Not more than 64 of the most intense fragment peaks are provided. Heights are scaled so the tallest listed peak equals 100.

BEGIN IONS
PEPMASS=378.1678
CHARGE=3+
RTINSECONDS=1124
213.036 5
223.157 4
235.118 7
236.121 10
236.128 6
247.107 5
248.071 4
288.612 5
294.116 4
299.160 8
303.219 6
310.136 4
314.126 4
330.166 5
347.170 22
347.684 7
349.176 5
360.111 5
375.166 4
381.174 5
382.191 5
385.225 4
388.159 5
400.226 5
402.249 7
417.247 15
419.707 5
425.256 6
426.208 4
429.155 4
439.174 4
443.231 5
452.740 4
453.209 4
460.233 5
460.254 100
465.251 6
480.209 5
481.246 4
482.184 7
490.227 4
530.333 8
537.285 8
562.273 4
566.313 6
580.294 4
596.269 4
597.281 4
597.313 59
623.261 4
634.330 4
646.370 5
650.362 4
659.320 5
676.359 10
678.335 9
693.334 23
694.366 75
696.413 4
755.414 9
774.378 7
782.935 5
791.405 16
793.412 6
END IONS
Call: YDC[Carbamidomethyl]PHLGDR
P(correct): 0.95
Modifications: carbamidomethylation on C3; Chemical formula: C47H69N15O16S; Calculated monoisotopic mass: 1131.4767 Da; Backbone bonds with an ion: 4 of 8; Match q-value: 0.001; Order not fixed by the main ion series: Y1-C3, G7-R9
Peak assignments:
235.118 → internal PH
299.160 → y5^2+
347.170 → y3
347.684 → y6^2+
443.231 → y4-17
460.254 → y4
597.313 → y5
676.359 → y6-18
694.366 → y6

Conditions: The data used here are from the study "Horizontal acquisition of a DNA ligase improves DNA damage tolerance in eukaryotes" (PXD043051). Sample source (organism): Adineta vaga. Sample conditions: material: whole animal soluble protein extract. Proteolysis was carried out with trypsin. The mass spectrometer used for acquisition was timsTOF Pro.